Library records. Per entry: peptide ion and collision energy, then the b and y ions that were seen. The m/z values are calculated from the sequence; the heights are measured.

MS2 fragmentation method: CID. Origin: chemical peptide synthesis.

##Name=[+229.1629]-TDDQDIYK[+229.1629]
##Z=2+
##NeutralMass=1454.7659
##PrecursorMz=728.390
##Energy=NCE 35
#peak_mz	int	ion
331.22	60	b1
376.28	210	y1
446.24	390	b2
539.34	300	y2
561.27	999	b3
652.42	919	y3
689.33	80	b4
767.45	110	y4
804.36	919	b5
895.51	619	y5
917.44	170	b6
1010.54	330	y6
1080.50	130	b7
1125.56	90	y7

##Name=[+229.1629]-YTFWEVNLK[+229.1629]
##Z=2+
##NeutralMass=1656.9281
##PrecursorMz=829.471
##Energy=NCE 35
#peak_mz	int	ion
376.28	679	y1
393.23	391	b1
489.36	350	y2
494.28	422	b2
582.83	10	y7^2
603.40	773	y3
633.36	21	y8^2
641.35	762	b3
702.47	906	y4
831.51	10	y5
956.47	999	b5
1017.59	741	y6
1055.54	536	b6
1164.66	474	y7
1169.58	402	b7
1265.71	690	y8
1282.67	443	b8

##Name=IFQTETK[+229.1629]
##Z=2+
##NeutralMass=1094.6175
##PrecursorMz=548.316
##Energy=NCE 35
#peak_mz	int	ion
261.16	90	b2
354.21	10	y4^2
376.28	420	y1
389.22	200	b3
418.24	300	y5^2
477.32	999	y2
490.27	160	b4
491.77	160	y6^2
606.37	230	y3
619.31	410	b5
707.41	400	y4
720.36	120	b6
835.47	90	y5

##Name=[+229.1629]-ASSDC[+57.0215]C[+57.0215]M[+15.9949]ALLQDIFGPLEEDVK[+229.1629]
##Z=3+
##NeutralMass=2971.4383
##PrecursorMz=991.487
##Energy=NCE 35
#peak_mz	int	ion
376.28	340	y1
388.24	10	b2
424.73	10	y5^2
475.27	120	b3
529.80	230	y7^2
558.31	150	y8^2
590.30	140	b4
631.85	130	y9^2
688.39	40	y10^2
719.41	280	y4
750.33	10	b5
809.93	30	y12^2
848.46	250	y5
866.47	40	y13^2
910.36	50	b6
923.01	50	y14^2
1032.05	10	y16^2
1057.40	120	b7
1058.59	659	y7
1112.07	60	y17^2
1115.61	999	y8
1128.43	180	b8
1192.08	70	y18^2
1241.52	320	b9
1262.68	400	y9
1336.63	20	y21^2
1354.60	260	b10
1375.77	50	y10
1482.66	110	b11
1490.79	40	y11
1597.69	70	b12
1710.77	90	b13
1731.94	10	y13
1857.84	130	b14
1914.86	100	b15
1916.06	90	y15

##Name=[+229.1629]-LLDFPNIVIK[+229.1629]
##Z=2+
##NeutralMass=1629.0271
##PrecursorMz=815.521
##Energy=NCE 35
#peak_mz	int	ion
343.25	110	b1
376.28	160	y1
456.34	90	b2
489.36	140	y2
571.37	999	b3
588.43	110	y3
701.51	30	y4
718.43	230	b4
912.61	350	y6
929.53	50	b6
1042.61	90	b7
1059.68	569	y7
1141.68	90	b8
1174.70	100	y8
1254.77	80	b9
1287.79	80	y9

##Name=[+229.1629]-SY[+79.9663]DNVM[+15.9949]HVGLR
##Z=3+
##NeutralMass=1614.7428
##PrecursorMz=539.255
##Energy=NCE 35
#peak_mz	int	ion
175.12	83	y1
291.18	333	y5^2
345.22	666	y3
364.70	416	y6^2
414.23	333	y7^2
444.29	916	y4
471.25	999	y8^2
581.35	832	y5
586.74	500	b7^2
636.27	250	b8^2
664.78	333	b9^2
675.26	750	b3
721.32	250	b10^2
728.39	333	y6
789.30	583	b4
888.37	416	b5
1035.41	167	b6

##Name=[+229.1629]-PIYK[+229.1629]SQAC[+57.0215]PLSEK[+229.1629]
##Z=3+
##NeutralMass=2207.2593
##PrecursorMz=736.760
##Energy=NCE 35
#peak_mz	int	ion
376.28	60	y1
401.75	10	y5^2
440.31	20	b2
480.82	40	b4^2
481.76	20	y6^2
505.32	30	y2
524.33	20	b5^2
588.36	90	b6^2
592.35	90	y3
603.37	30	b3
623.88	130	b7^2
624.83	80	y9^2
703.90	360	b8^2
705.43	999	y4
752.42	10	b9^2
802.49	200	y5
803.46	90	y10^2
808.97	70	b10^2
852.48	20	b11^2
884.99	50	y11^2
917.00	60	b12^2
941.53	20	y12^2
960.63	10	b4
962.52	50	y6
1033.55	40	y7
1246.76	10	b7
1248.65	20	y9
1406.79	10	b8

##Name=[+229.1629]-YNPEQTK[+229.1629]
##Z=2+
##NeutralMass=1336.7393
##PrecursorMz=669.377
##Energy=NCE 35
#peak_mz	int	ion
376.28	250	y1
393.23	20	b1
416.24	10	y5^2
473.26	10	y6^2
477.32	400	y2
507.28	999	b2
604.33	70	b3
605.38	470	y3
733.37	460	b4
734.42	160	y4
831.48	939	y5
861.43	250	b5
945.52	40	y6
962.48	100	b6

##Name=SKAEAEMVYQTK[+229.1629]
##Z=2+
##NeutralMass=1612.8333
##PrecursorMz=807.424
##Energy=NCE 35
#peak_mz	int	ion
374.17	20	b7^2
376.28	639	y1
416.21	50	b4
477.32	50	y2
487.25	70	b5
505.24	330	b9^2
564.30	80	y7^2
569.27	20	b10^2
599.82	50	y8^2
605.38	130	y3
616.29	30	b6
619.79	130	b11^2
664.34	10	y9^2
699.86	20	y10^2
747.33	60	b7
763.91	140	y11^2
768.45	999	y4
846.40	20	b8
867.51	140	y5
1009.47	140	b9
1127.60	70	y7
1137.52	20	b10
1198.63	20	y8
1238.57	290	b11

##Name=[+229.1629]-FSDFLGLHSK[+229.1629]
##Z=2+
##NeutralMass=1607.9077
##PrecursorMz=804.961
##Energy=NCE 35
#peak_mz	int	ion
376.28	180	y1
377.24	170	b1
385.74	10	y5^2
442.28	10	y6^2
463.31	370	y2
464.27	150	b2
573.81	30	b8^2
579.30	999	b3
600.37	430	y3
616.85	30	y9^2
713.45	130	y4
726.37	490	b4
770.47	450	y5
839.45	230	b5
883.56	150	y6
896.47	230	b6
1009.56	290	b7
1030.62	789	y7
1145.65	60	y8
1146.61	220	b8
1232.68	140	y9
1233.65	140	b9

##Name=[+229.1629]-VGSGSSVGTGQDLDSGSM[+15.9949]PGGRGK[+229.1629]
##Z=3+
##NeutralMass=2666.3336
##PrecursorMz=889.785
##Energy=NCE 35
#peak_mz	int	ion
400.75	143	y6^2
589.81	999	y10^2
703.87	428	y12^2
704.38	428	b6
800.49	143	y6
803.45	285	b7
932.95	285	y17^2
1170.06	285	y23^2
1261.62	571	b12
1489.73	856	b14

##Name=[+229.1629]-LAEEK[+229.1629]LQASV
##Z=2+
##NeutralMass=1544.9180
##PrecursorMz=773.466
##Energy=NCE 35
#peak_mz	int	ion
343.25	140	b1
414.29	80	b2
515.32	280	b5^2
543.33	160	b3
571.86	270	b6^2
635.89	739	b7^2
671.41	999	b8^2
672.38	300	b4
714.93	669	b9^2
874.56	130	y6
1003.60	130	y7
1029.63	50	b5
1132.64	90	y8
1142.72	50	b6
1203.68	180	y9
1270.78	10	b7

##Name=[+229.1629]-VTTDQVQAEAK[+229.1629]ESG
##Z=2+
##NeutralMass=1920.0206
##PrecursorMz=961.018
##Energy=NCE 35
#peak_mz	int	ion
329.24	90	b1
430.29	80	b2
531.33	60	b3
574.31	10	y9^2
646.36	999	b4
649.37	190	y4
720.41	400	y5
746.38	40	y12^2
774.42	370	b5
815.46	470	b11^2
849.45	150	y6
873.49	310	b6
879.99	629	b12^2
920.49	400	y7
923.50	250	b13^2
1001.55	230	b7
1048.55	310	y8
1072.58	130	b8
1147.62	210	y9
1201.63	310	b9
1272.66	90	b10
1275.67	839	y10
1390.70	150	y11
1491.75	130	y12
1592.80	340	y13

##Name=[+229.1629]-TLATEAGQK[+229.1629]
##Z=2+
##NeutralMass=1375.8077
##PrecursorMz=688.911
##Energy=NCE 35
#peak_mz	int	ion
316.70	10	y4^2
331.22	383	b1
376.28	535	y1
381.22	20	y5^2
431.75	10	y6^2
444.30	494	b2
504.33	172	y2
515.34	585	b3
523.81	50	y8^2
561.36	626	y3
616.39	444	b4
632.39	999	y4
745.43	747	b5
761.44	414	y5
816.47	515	b6
862.48	767	y6
873.49	222	b7
933.52	706	y7
1001.55	313	b8
1046.60	494	y8